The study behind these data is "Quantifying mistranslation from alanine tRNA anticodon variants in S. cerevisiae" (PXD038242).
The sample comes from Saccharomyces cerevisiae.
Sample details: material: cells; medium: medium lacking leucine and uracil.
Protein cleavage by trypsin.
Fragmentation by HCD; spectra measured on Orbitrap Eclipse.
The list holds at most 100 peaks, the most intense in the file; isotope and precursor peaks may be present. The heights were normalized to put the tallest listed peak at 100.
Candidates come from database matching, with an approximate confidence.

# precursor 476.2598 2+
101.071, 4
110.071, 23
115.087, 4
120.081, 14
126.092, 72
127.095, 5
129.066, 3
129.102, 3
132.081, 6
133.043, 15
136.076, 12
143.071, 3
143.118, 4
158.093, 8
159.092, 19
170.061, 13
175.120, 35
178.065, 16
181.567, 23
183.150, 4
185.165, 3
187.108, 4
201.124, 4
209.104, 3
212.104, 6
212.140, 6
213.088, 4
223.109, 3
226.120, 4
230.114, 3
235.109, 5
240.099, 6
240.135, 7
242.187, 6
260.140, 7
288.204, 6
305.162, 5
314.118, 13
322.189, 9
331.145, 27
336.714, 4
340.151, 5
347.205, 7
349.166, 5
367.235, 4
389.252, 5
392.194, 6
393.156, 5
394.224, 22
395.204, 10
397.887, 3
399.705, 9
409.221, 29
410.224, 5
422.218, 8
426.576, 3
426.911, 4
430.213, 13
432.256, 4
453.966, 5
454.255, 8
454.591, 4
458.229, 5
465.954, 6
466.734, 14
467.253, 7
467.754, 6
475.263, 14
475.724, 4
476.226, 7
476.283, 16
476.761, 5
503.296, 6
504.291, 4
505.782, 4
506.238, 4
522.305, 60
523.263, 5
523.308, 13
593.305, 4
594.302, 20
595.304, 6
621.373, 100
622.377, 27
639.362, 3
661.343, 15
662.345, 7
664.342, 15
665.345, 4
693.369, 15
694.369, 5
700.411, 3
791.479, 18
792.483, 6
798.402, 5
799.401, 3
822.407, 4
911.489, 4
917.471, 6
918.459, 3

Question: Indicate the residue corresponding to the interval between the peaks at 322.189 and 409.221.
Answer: It works out to 87.032, which fits serine (S) (residue mass 87.032).

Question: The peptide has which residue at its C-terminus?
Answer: Arginine, written R.

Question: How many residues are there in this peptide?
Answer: A total of 7 residues.

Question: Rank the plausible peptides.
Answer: C[+57.0215]K[+42.0106]VLSFR (99%)

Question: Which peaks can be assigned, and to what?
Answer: 175.120 -> y1; 322.189 -> y2; 409.221 -> y3; 522.305 -> y4; 621.373 -> y5; 791.479 -> y6; 331.145 -> b2; 430.213 -> b3; 158.093 -> y1-NH3; 305.162 -> y2-NH3; 392.194 -> y3-NH3; 504.291 -> y4-H2O; 314.118 -> b2-NH3; 133.043 -> a1; 467.253 -> precursor-H2O^2; 120.081 -> imm(F); 126.092 -> imm(K(ac)-NH3); 143.118 -> imm(K(ac)); 127.095 -> imm(K(ac)-NH3)+i; 410.224 -> y3+i; 467.754 -> precursor-H2O^2+i; 523.308 -> y4+i; 622.377 -> y5+i; 792.483 -> y6+i

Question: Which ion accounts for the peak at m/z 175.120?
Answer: Peak at m/z 175.120, assigned y1: the last residue (R), charge 1+.

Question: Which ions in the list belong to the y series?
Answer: y1, y2, y3, y4, y5 and y6.